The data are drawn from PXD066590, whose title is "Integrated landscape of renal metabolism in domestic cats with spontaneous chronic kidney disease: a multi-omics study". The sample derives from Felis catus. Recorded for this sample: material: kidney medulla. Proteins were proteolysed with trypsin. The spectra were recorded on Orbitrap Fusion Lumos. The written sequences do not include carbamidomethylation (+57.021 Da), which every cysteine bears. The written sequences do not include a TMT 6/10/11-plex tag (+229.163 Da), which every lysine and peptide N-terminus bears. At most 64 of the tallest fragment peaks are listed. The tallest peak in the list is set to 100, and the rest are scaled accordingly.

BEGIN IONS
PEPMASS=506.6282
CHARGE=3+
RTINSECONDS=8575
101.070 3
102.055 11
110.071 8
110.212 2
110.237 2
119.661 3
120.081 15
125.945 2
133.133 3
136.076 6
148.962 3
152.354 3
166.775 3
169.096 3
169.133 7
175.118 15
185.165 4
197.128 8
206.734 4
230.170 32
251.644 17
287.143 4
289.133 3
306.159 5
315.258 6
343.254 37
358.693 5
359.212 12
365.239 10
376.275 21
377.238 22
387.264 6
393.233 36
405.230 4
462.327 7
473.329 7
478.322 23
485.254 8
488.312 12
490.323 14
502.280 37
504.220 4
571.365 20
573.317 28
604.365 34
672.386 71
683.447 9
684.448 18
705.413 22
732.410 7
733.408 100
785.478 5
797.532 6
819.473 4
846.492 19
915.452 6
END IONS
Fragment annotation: {"175.118": "y1 +R", "306.159": "y2 +M", "405.230": "y3 +V", "502.280": "y4 +P", "251.644": "y4++", "573.317": "y5 +A", "672.386": "y6 +V", "377.238": "b1 +F", "490.323": "b2 +L", "604.365": "b3 +N", "733.408": "b4 +E", "846.492": "b5 +I", "289.133": "y2-NH3", "485.254": "y4-NH3", "462.327": "a2", "705.413": "a4", "169.096": "AP internal", "169.133": "PV-CO internal", "197.128": "PV internal", "102.055": "E immonium", "120.081": "F immonium", "230.170": "tag ion"}
Assignment: FLNEIVAPVMR
Est. probability: 99%
Theoretical neutral mass: 1516.8639 Da
Error: -0.7 ppm
Share of listed intensity explained: 61%
Backbone bonds with an ion: 10 of 10
Organism: Felis catus
Stretches of unproven order: none